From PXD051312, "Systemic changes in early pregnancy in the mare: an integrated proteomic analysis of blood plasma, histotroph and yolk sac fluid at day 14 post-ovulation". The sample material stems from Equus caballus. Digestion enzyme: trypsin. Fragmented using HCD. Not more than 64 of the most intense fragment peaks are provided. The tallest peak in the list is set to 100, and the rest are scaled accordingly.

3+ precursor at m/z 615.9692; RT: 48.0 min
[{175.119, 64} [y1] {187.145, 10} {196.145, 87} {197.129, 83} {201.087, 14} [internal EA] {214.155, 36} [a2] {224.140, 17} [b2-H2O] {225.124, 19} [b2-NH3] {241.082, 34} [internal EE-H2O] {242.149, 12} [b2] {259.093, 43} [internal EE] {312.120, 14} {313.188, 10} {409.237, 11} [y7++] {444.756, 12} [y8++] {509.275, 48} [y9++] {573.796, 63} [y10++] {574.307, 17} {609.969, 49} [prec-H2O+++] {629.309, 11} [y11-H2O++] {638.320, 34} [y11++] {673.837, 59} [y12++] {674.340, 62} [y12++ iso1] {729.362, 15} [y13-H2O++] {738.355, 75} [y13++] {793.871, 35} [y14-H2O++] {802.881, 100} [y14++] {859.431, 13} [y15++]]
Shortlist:
1. QLEEAEEEASRAQTVR [0.99]
Formula: C74H124N24O31
Monoisotopic mass: 1844.8864 Da
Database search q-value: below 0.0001
Source protein: Myosin heavy chain 14 (MYH14, A0A9L0STC4)
Species: Equus caballus
Neutral mass: 1844.886 Da
Order taken from the database: S10-V15